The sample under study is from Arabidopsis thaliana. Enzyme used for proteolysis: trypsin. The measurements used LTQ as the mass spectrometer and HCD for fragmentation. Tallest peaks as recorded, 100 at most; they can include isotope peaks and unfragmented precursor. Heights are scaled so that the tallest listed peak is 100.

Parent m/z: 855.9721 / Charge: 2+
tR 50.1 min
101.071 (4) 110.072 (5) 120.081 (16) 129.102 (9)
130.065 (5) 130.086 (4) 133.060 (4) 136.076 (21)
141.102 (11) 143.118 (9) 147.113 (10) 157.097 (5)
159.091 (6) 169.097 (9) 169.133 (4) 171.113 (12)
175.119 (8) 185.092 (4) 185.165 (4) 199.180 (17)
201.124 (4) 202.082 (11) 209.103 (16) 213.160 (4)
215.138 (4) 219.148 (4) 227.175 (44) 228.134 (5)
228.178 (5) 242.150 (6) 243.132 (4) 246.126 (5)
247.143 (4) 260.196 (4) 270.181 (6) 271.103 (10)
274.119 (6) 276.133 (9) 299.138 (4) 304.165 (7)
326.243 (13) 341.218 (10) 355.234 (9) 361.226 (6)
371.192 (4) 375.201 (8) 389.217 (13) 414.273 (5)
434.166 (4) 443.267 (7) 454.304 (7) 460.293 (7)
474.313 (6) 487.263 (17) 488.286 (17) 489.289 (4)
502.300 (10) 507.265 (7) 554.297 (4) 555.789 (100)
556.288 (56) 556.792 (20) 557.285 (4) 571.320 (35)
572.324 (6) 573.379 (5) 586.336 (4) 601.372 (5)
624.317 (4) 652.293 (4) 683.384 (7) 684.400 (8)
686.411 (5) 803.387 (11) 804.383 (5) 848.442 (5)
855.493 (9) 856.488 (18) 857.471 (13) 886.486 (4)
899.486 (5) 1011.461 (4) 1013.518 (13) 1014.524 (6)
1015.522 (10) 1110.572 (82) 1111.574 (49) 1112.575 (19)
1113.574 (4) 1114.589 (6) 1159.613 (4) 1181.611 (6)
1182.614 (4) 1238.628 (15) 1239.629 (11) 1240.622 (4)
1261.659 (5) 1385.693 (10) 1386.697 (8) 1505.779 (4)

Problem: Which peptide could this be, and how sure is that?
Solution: ILVFGAPPIGC(cam)VPSQR, very strong

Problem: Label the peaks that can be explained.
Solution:
imm Q 101.071
imm F 120.081
internal-AP-CO 141.102
internal-IG-CO 143.118
internal-PS-CO 157.097
internal-AP 169.097
internal-IG 171.113
y1+ 175.119
internal-PS 185.092
internal-LV-CO 185.165
a2+ 199.180
internal-LV 213.160
internal-VF-CO 219.148
b2+ 227.175
b2+ 13C 228.178
internal-VF 247.143
internal-FGA 276.133
internal-VFG 304.165
b3+ 326.243
internal-VFGA 375.201
y4+ 487.263
y9++ 507.265
y10++ 555.789
y10++ 13C 556.288
y10++ 13C2 556.792
a6+ 573.379
y5+ 586.336
b6+ 601.372
internal-PPIGC(cam)V 624.317
y7+ 803.387
y7+ 13C 804.383
y9+ 1013.518
y9+ 13C 1014.524
y10+ 1110.572
y10+ 13C 1111.574
y10+ 13C2 1112.575
y10+ 13C3 1113.574
y11+ 1181.611
y11+ 13C 1182.614
y12+ 1238.628
y12+ 13C 1239.629
y12+ 13C2 1240.622
y13+ 1385.693
y13+ 13C 1386.697

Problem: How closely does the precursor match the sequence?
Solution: m/z (calc) = 855.9716; error = +0.6 ppm.

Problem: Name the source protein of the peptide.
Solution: GDSL esterase/lipase EXL1 (EXL1, Q94CH8), residues 236 to 251; the same sequence is also encoded elsewhere (other genes: 2).